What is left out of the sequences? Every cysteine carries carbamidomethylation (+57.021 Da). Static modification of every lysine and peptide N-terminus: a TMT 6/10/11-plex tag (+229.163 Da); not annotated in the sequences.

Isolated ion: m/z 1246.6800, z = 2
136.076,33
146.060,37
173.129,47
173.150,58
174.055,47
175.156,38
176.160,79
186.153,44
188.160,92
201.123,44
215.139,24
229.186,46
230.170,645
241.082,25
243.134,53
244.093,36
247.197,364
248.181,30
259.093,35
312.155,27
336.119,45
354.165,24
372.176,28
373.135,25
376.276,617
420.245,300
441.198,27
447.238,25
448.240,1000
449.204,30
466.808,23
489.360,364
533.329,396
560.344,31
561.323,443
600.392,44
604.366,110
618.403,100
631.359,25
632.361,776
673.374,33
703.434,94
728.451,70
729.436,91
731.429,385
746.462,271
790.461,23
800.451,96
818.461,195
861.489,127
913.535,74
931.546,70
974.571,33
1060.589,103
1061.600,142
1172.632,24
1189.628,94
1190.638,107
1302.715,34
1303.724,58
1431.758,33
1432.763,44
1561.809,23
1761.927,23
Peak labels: y1 +K = 376.276, y2 +I = 489.360, y3 +E = 618.403, y4 +Q = 746.462, y5 +D = 861.489, y6 +I = 974.571, y7 +S = 1061.600, y8 +E = 1190.638, y9 +L = 1303.724, y10 +E = 1432.763, y11 +E = 1561.809, y13 +SL = 1761.927, b1 +W[Dioxidation] = 448.240, b2 +I = 561.323, b3 +A = 632.361, b4 +V = 731.429, b5 +S = 818.461, b6 +L = 931.546, b7 +E = 1060.589, b8 +E = 1189.628, b9 +L = 1302.715, b10 +E = 1431.758, y3-H2O = 600.392, y4-H2O = 728.451, y4-NH3 = 729.436, y8-H2O = 1172.632, b5-H2O = 800.451, b6-H2O = 913.535, a1 = 420.245, a2 = 533.329, a3 = 604.366, a4 = 703.434, a5 = 790.461, int. SL-CO = 173.129, int. SL = 201.123, int. LE-CO = 215.139, int. EE-H2O = 241.082, int. LE = 243.134, int. DQ = 244.093, int. EE = 259.093, int. LEE-H2O = 354.165, int. LEE = 372.176, int. DQE = 373.135, cleaved tag = 230.170
Putative IDs:
1) W[Dioxidation]IAVSLEELESIDQEIK (90%)
Error: -0.4 ppm
Bond coverage: 16 of 16
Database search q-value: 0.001
Measured neutral mass: 2491.345 Da

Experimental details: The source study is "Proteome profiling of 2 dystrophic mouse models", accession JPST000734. Biological source: Mus musculus. Sample details: strain: C57BL/6 background; material: tibialis anterior muscle; health: mixed: healthy and Duchenne muscular dystrophy models; multiplexed genotypes: wild type, mdx, mdx52 (3 mice each); fraction: IEF fraction 17. The protein sample was treated with trypsin for digestion. MS2 spectra: HCD, acquired on Q Exactive.